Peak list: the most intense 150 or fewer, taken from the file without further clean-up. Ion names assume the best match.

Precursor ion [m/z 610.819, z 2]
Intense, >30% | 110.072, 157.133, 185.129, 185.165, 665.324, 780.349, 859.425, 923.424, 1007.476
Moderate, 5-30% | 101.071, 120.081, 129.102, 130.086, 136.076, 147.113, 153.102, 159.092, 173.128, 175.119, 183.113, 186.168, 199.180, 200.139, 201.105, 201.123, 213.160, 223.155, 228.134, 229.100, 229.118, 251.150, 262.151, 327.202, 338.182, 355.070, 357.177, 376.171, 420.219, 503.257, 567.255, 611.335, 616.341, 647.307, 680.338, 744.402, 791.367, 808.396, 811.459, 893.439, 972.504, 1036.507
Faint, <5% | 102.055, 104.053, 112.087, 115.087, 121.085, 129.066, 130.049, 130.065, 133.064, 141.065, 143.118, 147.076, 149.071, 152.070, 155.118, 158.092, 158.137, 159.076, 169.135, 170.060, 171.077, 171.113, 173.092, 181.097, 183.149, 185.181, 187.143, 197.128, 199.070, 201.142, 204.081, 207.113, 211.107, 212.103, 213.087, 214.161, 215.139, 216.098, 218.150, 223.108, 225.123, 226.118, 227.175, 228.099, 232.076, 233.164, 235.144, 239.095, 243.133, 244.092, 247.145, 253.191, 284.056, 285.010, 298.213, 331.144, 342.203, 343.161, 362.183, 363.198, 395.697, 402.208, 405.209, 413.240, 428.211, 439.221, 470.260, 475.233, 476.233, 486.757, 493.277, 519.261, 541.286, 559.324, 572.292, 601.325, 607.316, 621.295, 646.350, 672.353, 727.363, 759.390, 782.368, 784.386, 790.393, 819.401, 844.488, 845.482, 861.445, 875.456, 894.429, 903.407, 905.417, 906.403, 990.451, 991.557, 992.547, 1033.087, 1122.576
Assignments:
  101.07 imm Q
  104.05 imm M
  112.09 imm R-NH3
  157.13 a(2)+
  158.09 y(1)-NH3+
  158.14 a(2)+ iso1
  175.12 y(1)+
  185.13 b(2)+
  262.15 y(2)+
  298.21 b(3)+
  342.20 internal LLD
  357.18 internal LDQ
  363.20 y(3)+
  395.70 y(7)-H2O++
  402.21 y(4)-H2O+
  413.24 b(4)+
  420.22 y(4)+
  470.26 internal LLDQ
  503.26 y(5)-CH4SO+
  567.26 y(5)+
  616.34 y(6)-CH4SO+
  680.34 y(6)+
  744.40 y(7)-CH4SO+
  784.39 b(7)-NH3+
  790.39 y(7)-H2O+
  791.37 y(7)-NH3+
  808.40 y(7)+
  859.43 y(8)-CH4SO+
  905.42 y(8)-H2O+
  906.40 y(8)-NH3+
  923.42 y(8)+
  972.50 y(9)-CH4SO+
  1036.51 y(9)+
Rank 1: ALLDQLM[+15.9949]GTSR
Conf.: 99%
Mods: oxidation on M7; Share of listed intensity explained: 37%; Bond coverage: 9 of 10

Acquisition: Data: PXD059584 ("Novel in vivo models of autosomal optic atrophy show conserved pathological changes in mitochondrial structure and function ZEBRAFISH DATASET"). In terms of species, the sample is from Danio rerio. Sample details: material: larval heads. The protease used was trypsin. The mass spectrometer was Q Exactive. Fragments with a clear isotope pattern were recalculated as singly charged ions.